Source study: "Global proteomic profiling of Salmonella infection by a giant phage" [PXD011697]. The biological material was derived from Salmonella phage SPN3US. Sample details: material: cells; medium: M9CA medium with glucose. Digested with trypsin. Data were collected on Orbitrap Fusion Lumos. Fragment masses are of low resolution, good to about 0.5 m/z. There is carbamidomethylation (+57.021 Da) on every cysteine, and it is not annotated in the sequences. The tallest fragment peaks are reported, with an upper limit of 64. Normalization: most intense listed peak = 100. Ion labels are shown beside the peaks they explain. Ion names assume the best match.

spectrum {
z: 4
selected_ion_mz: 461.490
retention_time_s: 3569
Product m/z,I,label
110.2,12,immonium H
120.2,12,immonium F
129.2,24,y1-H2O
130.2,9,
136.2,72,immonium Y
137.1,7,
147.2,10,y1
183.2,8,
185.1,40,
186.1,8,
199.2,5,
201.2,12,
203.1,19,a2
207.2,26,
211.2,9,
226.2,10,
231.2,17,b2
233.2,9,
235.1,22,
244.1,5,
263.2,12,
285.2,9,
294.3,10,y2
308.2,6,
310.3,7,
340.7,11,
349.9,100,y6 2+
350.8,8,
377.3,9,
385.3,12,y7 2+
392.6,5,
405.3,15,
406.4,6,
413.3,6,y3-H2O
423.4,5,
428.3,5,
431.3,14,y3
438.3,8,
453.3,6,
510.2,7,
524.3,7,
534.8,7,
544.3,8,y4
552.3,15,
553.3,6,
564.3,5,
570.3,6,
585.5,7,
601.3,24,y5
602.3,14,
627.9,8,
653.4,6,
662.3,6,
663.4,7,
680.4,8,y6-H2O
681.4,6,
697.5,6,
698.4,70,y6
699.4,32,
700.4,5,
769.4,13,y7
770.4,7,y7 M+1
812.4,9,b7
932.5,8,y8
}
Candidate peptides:
1) DDENKPLVYAPGLHFK (0.99)
PTMs: none; Monoisotopic mass: 1841.9312 Da; Intensity explained: 51%; Cleavages seen: 10 of 15; Measured neutral mass: 1841.931 Da